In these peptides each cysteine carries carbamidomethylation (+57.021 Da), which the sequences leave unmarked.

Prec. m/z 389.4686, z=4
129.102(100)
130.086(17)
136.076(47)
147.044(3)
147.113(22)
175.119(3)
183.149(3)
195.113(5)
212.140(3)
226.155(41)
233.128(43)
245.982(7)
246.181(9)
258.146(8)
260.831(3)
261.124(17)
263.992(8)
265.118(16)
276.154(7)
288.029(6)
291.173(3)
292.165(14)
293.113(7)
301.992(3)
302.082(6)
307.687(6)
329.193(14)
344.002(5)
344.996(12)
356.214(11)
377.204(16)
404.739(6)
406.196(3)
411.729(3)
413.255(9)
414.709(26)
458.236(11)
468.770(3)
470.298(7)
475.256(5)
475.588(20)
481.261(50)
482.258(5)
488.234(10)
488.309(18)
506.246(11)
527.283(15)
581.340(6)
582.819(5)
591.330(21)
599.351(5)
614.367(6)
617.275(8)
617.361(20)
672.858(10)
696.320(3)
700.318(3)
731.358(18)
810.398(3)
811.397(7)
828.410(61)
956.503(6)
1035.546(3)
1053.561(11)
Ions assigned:
mz,ion
147.113,y1
276.154,y2
377.204,y3
506.246,y4
731.358,y6
828.410,y7
414.709,y7++
956.503,y8
1053.561,y9
527.283,y9++
591.330,y10++
672.858,y11++
481.261,y12+++
599.351,b5
129.102,y1-H2O
130.086,y1-NH3
258.146,y2-H2O
488.234,y4-H2O
617.275,y5-NH3
810.398,y7-H2O
406.196,y7-NH3++
1035.546,y9-H2O
582.819,y10-NH3++
581.340,b5-H2O
291.173,b5-H2O++
183.149,a2
195.113,internal PP
226.155,internal KP
233.128,internal PY-CO
261.124,internal PY
292.165,internal YK
614.367,internal PYKPK
136.076,imm. Y
Best match: LPYKPKPPQETEK
Chance of being right: 0.99
Modified residues: none
Molecular formula: C72H115N17O21
Matched intensity: 72%
Backbone bonds with an ion: 11 of 12
Protein's organism: Homo sapiens
Order not shown by the fragments: P8-Q9

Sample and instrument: Sample from Homo sapiens. Dissociation method: HCD.